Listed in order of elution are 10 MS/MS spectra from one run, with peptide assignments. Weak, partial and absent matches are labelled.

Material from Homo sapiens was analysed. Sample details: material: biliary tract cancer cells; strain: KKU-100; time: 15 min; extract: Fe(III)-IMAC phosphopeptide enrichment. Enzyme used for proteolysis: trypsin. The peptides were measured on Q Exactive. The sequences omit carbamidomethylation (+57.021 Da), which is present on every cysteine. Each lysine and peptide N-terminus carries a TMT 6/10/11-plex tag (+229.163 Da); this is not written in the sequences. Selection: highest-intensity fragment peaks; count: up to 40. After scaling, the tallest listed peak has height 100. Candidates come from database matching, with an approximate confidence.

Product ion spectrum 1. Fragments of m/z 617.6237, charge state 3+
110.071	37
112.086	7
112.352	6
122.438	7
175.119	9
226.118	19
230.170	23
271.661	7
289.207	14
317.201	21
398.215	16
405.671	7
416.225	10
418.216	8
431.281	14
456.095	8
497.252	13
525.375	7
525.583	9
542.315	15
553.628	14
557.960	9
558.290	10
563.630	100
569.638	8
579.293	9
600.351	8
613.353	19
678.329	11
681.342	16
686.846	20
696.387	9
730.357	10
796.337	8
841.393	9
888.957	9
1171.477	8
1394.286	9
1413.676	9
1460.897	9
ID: SPQAM(+15.99)ASHGS(+79.97)RPGSR
Confidence: 0.50
Alternative assignments: SPQAM(+15.99)ASHGSRPGS(+79.97)R (0.45)
These differ only in where the modification sits.
From protein: Protocadherin Fat 4 (FAT4, Q6V0I7)
Species: Homo sapiens
Fragment matches, assuming the first: 110.07 [Imm-H] | 230.17 [tag ion] | 317.20 [b1] | 613.35 [b4] | 398.22 [y4-H2O] | 542.32 [b3] | 289.21 [a1] | 497.25 [y10-H3PO4^2+] | 416.23 [y4] | 696.39 [b5-CH4SO] | 175.12 [y1] | 418.22 [y8-H3PO4^2+] | 796.34 [y7] | 112.09 [Imm-R-NH3]

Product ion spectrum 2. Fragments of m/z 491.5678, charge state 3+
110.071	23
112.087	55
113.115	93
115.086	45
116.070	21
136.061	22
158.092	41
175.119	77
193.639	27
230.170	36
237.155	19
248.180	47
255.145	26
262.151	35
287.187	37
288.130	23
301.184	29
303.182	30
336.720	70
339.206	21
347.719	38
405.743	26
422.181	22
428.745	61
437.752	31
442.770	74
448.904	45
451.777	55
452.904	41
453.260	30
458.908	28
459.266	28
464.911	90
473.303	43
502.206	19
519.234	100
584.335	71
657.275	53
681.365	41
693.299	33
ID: RSQVSS(+79.97)PCSR
Confidence: 0.90
Alternative assignments: RSQVS(+79.97)SPCSR (0.10)
These differ only in where the modification sits.
Mods: phosphorylation on S6
Error: +0.7 ppm
Intensity explained: 39%
Cleavages seen: 7 of 9
From protein: Adenine DNA glycosylase (MUTYH, Q9UIF7)
Species: Homo sapiens
Fragment matches, assuming the first: 519.23 [y4] | 175.12 [y1] | 584.34 [b3-NH3] | 428.75 [b6-H3PO4^2+] | 112.09 [Imm-R-NH3] | 473.30 [b2] | 158.09 [y1-NH3] | 230.17 [tag ion] | 262.15 [y2] | 301.18 [b3^2+] | 458.91 [parent-H3PO4^3+] | 193.64 [b1^2+] | 422.18 [y3] | 237.16 [b2^2+] | 502.21 [y4-NH3]

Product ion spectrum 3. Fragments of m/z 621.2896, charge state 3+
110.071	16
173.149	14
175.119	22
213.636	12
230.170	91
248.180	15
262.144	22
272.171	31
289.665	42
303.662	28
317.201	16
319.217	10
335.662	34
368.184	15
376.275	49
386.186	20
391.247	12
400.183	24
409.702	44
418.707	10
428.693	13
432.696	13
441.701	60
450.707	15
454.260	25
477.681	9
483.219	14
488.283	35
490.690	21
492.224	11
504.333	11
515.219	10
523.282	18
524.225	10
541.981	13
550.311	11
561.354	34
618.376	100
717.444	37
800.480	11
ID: SHS(+79.97)M(+15.99)ETM(+15.99)VGGQK
Confidence: 0.99
Mods: phosphorylation on S3, oxidation on M4 and oxidation on M7
Error: -2.5 ppm
Intensity explained: 54%
Cleavages seen: 7 of 11
From protein: Rap1 GTPase-activating protein 2 (RAP1GAP2, Q684P5)
Species: Homo sapiens
Fragment matches: 618.38 [y4] | 230.17 [tag ion] | 376.28 [y1] | 717.44 [y5] | 561.35 [y3] | 335.66 [b4-H3PO4^2+] | 454.26 [b2] | 400.18 [b5-H3PO4^2+] | 262.14 [b3-H3PO4^2+] | 490.69 [b6-H2O^2+] | 523.28 [b3-H3PO4] | 110.07 [Imm-H] | 317.20 [b1] | 450.71 [b6-H3PO4^2+] | 800.48 [y6-CH4SO] | 504.33 [y2] | 524.23 [b7-H3PO4^2+]

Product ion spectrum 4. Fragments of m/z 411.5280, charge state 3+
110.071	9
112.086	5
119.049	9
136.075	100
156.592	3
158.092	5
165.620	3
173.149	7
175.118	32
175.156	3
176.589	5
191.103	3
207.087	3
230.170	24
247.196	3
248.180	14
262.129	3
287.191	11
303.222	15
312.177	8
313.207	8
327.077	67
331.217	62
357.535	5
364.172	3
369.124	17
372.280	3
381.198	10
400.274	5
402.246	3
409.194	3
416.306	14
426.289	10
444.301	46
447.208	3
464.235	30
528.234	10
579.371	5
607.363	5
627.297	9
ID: TLYM(+15.99)S(+79.97)HR
Confidence: 0.99
Mods: oxidation on M4 and phosphorylation on S5
Error: -0.1 ppm
Intensity explained: 63%
Cleavages seen: 5 of 6
From protein: Extended synaptotagmin-1 (ESYT1, Q9BSJ8)
Species: Homo sapiens
Fragment matches: 136.08 [Imm-Y] | 331.22 [b1] | 444.30 [b2] | 175.12 [y1] | 230.17 [tag ion] | 303.22 [a1] | 416.31 [a2] | 528.23 [y4-H3PO4] | 381.20 [y3-H3PO4] | 426.29 [b2-H2O] | 110.07 [Imm-H] | 312.18 [y2] | 579.37 [a3] | 607.36 [b3] | 158.09 [y1-NH3] | 112.09 [Imm-R-NH3] | 191.10 [y3-H3PO4^2+] | 156.59 [y2^2+]

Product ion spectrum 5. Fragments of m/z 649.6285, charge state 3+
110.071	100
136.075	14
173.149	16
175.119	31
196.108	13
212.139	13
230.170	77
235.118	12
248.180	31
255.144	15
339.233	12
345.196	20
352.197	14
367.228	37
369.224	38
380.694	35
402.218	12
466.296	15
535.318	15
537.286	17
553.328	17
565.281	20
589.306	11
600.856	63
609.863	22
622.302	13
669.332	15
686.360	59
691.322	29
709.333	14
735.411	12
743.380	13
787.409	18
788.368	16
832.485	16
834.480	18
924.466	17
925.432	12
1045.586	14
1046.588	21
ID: DGYGS(+79.97)PHHTPPYGPR
Confidence: 0.99
Mods: phosphorylation on S5
Error: -2.0 ppm
Intensity explained: 53%
Cleavages seen: 9 of 14
From protein: M-phase-specific PLK1-interacting protein (MPLKIP, Q8TAP9)
Species: Homo sapiens
Fragment matches: 110.07 [Imm-H] | 230.17 [tag ion] | 686.36 [y6] | 175.12 [y1] | 691.32 [b5-H3PO4] | 345.20 [b1] | 565.28 [b3] | 787.41 [y7] | 537.29 [a3] | 924.47 [y8] | 788.37 [b6-H3PO4] | 669.33 [y6-NH3] | 255.14 [y2-NH3] | 136.08 [Imm-Y] | 622.30 [b4] | 925.43 [b7-H3PO4] | 235.12 [internal-PH] | 402.22 [b2] | 589.31 [y5]

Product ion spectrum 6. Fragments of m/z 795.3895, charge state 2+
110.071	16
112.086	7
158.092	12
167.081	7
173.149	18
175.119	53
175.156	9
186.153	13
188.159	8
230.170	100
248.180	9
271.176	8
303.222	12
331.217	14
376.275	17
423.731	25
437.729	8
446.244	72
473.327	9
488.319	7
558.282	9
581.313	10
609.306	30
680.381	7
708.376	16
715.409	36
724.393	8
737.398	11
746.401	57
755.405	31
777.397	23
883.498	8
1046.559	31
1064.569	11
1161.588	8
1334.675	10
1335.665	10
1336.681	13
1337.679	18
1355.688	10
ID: TDYVS(+79.97)PTASALR
Confidence: 0.99
Mods: phosphorylation on S5
Error: -3.5 ppm
Intensity explained: 65%
Cleavages seen: 6 of 11
From protein: Uncharacterized protein KIAA1671 (KIAA1671, Q9BY89)
Species: Homo sapiens
Fragment matches: 230.17 [tag ion] | 446.24 [b2] | 746.40 [parent-H3PO4^2+] | 175.12 [y1] | 715.41 [y7] | 1046.56 [y10-H3PO4] | 609.31 [b3] | 777.40 [b5-H3PO4] | 708.38 [b4] | 331.22 [b1] | 158.09 [y1-NH3] | 303.22 [a1] | 581.31 [a3] | 1161.59 [y11-H3PO4] | 883.50 [y9-H3PO4] | 271.18 [y2-NH3] | 112.09 [Imm-R-NH3] | 680.38 [a4]

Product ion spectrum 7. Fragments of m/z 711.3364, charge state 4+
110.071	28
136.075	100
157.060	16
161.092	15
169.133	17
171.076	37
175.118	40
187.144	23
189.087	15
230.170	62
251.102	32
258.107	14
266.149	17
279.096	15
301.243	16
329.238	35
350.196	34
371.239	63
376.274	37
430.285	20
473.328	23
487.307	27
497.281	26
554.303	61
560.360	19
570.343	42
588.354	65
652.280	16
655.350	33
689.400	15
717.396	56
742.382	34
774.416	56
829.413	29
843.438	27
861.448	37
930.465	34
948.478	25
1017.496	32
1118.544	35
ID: VTGTEGSSSTLVDYTSTSSTGGS(+79.97)PVR
Confidence: 0.99
Mods: phosphorylation on S23
Error: +1.6 ppm
Intensity explained: 84%
Cleavages seen: 11 of 25
From protein: E3 ubiquitin-protein ligase RBBP6 (RBBP6, Q7Z6E9)
Species: Homo sapiens
Fragment matches: 136.08 [Imm-Y] | 588.35 [b4] | 371.24 [y3] | 230.17 [tag ion] | 554.30 [y6-H3PO4] | 717.40 [b5] | 774.42 [b6] | 570.34 [b4-H2O] | 175.12 [y1] | 861.45 [b7] | 171.08 [internal-ST-H2O] | 1118.54 [b10-H2O] | 329.24 [b1] | 930.47 [b8-H2O] | 742.38 [y8-H3PO4] | 655.35 [y7-H3PO4] | 251.10 [internal-DY-CO] | 1017.50 [b9-H2O] | 829.41 [y9-H3PO4] | 487.31 [b3] | 843.44 [b7-H2O] | 497.28 [y5-H3PO4] | 948.48 [b8] | 430.29 [b2] | 560.36 [a4] | 652.28 [y6] | 301.24 [a1] | 279.10 [internal-DY] | 161.09 [internal-ST-CO] | 189.09 [internal-ST] | 689.40 [a5]

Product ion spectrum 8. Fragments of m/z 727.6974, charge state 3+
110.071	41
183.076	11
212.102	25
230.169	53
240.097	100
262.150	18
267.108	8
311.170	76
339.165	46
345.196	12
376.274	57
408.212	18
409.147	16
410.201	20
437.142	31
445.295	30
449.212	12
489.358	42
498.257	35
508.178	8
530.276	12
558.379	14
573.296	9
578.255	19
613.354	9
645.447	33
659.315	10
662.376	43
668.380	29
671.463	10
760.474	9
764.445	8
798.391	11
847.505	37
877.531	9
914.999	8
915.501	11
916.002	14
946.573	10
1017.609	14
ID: DGQERPT(+79.97)ILKST(+79.97)AF
Confidence: 0.50
Alternative assignments: DGQERPT(+79.97)ILKS(+79.97)TAF (0.40)
These differ only in where the modification sits.
From protein: Organic cation/carnitine transporter 2 (SLC22A5, O76082)
Species: Homo sapiens
Fragment matches, assuming the first: 230.17 [tag ion] | 498.26 [b7-H3PO4^2+] | 408.21 [b5^2+] | 530.28 [b3] | 345.20 [b1] | 798.39 [b5-NH3] | 659.32 [b4] | 877.53 [y6-H3PO4] | 764.45 [y5-H3PO4]

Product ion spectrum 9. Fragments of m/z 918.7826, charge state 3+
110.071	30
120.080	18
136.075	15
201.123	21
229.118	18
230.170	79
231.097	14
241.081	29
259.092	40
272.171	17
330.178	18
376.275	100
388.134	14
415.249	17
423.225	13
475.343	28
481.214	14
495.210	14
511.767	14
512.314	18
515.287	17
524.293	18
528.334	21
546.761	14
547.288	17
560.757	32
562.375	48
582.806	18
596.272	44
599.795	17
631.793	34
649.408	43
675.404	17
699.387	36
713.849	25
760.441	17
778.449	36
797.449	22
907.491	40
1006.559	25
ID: RGS(+79.97)M(+15.99)SYLAAVEEEVEESSVK
Confidence: 0.90
Alternative assignments: RGSM(+15.99)S(+79.97)YLAAVEEEVEESSVK (0.10)
These differ only in where the modification sits.
Mods: phosphorylation on S3 and oxidation on M4
Error: +0.8 ppm
Intensity explained: 72%
Cleavages seen: 10 of 19
From protein: Nesprin-2 (SYNE2, Q8WXH0)
Species: Homo sapiens
Fragment matches, assuming the first: 376.28 [y1] | 230.17 [tag ion] | 562.38 [y3] | 596.27 [b8^2+] | 649.41 [y4] | 907.49 [y6] | 259.09 [internal-EE] | 778.45 [y5] | 631.79 [b9^2+] | 560.76 [b7^2+] | 241.08 [internal-EE-H2O] | 475.34 [y2] | 1006.56 [y7] | 201.12 [internal-VE-CO] | 582.81 [b9-H3PO4^2+] | 512.31 [b3-H3PO4] | 330.18 [b4-H3PO4^2+] | 229.12 [internal-VE] | 760.44 [y5-H2O] | 547.29 [b8-H3PO4^2+] | 136.08 [Imm-Y] | 511.77 [b7-H3PO4^2+] | 388.13 [internal-EEE] | 231.10 [internal-EE-CO] | 495.21 [b6-H2O^2+]

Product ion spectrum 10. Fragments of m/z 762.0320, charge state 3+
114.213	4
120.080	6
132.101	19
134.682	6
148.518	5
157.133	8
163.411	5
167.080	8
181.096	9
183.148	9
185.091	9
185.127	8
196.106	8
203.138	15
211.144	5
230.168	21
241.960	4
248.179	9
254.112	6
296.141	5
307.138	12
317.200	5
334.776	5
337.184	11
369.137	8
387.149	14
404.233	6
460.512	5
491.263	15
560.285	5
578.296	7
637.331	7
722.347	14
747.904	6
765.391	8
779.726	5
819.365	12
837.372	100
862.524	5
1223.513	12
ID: SSSSSGDPSSDPLGS(+79.97)PTLLAL
Confidence: 0.75
Alternative assignments: SSSSSGDPSSDPLGSPT(+79.97)LLAL (0.10)
These differ only in where the modification sits.
From protein: Fos-related antigen 1 (FOSL1, P15407)
Species: Homo sapiens
Fragment matches, assuming the first: 837.37 [b7] | 230.17 [tag ion] | 132.10 [y1] | 491.26 [b3] | 203.14 [y2] | 722.35 [b6] | 387.15 [internal-DPSS] | 1223.51 [b11] | 819.37 [b7-H2O] | 183.15 [internal-PL-CO] | 185.09 [internal-PS] | 167.08 [internal-PS-H2O] | 185.13 [y2-H2O] | 578.30 [b4] | 404.23 [b2] | 560.29 [b4-H2O] | 317.20 [b1] | 211.14 [internal-PL]